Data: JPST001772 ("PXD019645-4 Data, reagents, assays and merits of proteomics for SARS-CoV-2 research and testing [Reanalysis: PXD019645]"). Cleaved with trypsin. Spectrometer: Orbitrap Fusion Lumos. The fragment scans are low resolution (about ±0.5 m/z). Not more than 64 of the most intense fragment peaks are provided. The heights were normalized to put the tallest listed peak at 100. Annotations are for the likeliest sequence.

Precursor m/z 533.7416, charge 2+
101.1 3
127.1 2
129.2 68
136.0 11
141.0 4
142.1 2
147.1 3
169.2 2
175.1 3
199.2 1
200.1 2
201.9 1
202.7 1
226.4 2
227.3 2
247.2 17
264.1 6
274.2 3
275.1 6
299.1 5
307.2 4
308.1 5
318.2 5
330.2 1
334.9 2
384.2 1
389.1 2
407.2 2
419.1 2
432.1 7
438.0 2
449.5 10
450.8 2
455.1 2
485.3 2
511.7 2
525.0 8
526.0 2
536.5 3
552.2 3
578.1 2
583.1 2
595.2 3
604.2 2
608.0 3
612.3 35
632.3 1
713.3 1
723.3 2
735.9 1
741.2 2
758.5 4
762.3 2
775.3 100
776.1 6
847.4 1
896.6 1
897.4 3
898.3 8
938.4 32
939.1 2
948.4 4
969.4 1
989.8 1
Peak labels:
  175.1 y1 +R
  612.3 y4 +YNC[Carbamidomethyl]
  775.3 y5 +Y
  938.4 y6 +Y
  318.2 y2-NH3
  432.1 y3-NH3
  595.2 y4-NH3
  274.2 b2-H2O
  275.1 b2-NH3
  101.1 a1
  264.1 a2
  136.0 immonium Y
  776.1 y5 M+1
Top hit: KYYYNC[Carbamidomethyl]R (0.99)
Modified residues: carbamidomethylation on C6
Molecular formula: C48H67N13O13S
Calculated monoisotopic mass: 1065.4702 Da
Error: -1.5 ppm
Share of listed intensity explained: 51%
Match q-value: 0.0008
Measured neutral mass: 1065.469 Da
Order not shown by the fragments: Y4-C6